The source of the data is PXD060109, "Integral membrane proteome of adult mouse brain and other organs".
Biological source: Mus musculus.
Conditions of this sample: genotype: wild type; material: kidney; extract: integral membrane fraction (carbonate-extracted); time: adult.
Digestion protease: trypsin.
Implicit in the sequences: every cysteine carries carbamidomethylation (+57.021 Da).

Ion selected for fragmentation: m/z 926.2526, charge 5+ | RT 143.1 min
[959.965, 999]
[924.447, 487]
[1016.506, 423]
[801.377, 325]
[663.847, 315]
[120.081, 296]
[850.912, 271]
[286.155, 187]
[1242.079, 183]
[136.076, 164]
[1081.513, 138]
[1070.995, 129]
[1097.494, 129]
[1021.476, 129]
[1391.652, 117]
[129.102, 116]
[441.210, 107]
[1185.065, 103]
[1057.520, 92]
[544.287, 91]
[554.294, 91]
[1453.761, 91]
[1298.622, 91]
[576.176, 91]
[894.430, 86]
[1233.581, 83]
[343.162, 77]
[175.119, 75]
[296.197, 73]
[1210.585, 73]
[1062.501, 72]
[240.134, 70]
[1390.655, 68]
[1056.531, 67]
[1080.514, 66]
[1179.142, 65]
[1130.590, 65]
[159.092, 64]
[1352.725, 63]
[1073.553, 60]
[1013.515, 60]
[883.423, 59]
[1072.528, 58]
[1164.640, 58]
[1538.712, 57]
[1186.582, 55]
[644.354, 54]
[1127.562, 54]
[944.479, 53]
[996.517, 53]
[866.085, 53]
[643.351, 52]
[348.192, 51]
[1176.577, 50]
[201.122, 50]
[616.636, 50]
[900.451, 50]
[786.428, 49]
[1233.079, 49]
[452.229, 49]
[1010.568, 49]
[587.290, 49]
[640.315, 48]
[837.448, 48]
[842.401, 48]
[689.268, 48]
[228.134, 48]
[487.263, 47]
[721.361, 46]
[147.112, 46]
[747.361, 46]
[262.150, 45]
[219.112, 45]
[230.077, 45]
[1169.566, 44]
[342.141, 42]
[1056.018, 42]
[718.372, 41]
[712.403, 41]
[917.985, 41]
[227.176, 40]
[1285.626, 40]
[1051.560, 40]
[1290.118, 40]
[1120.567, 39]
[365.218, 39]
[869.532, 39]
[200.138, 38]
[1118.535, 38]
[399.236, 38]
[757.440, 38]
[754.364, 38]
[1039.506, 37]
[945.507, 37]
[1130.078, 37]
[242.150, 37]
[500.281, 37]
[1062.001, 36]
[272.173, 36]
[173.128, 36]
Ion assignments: 120.081 F immonium | 136.076 Y immonium | 173.128 int TV-CO | 175.119 y1+ | 200.138 int NL-CO | 201.122 int TV | 219.112 int AF | 227.176 int LL | 228.134 int NL | 230.077 int DN | 240.134 b2-H2O+ | 242.150 int LQ | 343.162 int LDN | 452.229 y3+ | 587.290 b5-H2O+ | 616.636 y14+++ | 640.315 y15+++ | 663.847 y10++ | 718.372 b6+ | 721.361 y11++ | 801.377 y12++ | 842.401 y13-NH3++ | 850.912 y13++ | 866.085 b21+++ | 924.447 y14++ | 959.965 y15++ | 1016.506 y16++ | 1021.476 b16++ | 1039.506 y8-H2O+ | 1057.520 y8+ | 1062.001 b17-H2O++ | 1062.501 b17-NH3++ | 1070.995 b17++ | 1118.535 b18-H2O++ | 1127.562 b18++ | 1130.078 y18++ | 1130.590 y18++ isotope | 1185.065 b19++ | 1233.079 b20-H2O++ | 1233.581 b20-NH3++ | 1242.079 b20++ | 1290.118 b21-NH3++ | 1298.622 b21++ | 1390.655 b23++
Sequence: EKM[Oxidation]TVLQNYFEQNRDEVLDNLLAFVCDIRPEIHENYR (0.90)
Modified residues: oxidation on M3; Formula: C202H312N56O65S2; Calculated monoisotopic mass: 4626.2271 Da; Mass error: -0.1 ppm; Intensity explained: 61%; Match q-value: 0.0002; Taxon: Mus musculus; Residues whose order the peaks leave open: E1-L6, Q7-E16, I28-R29, P30-E34, N35-Y36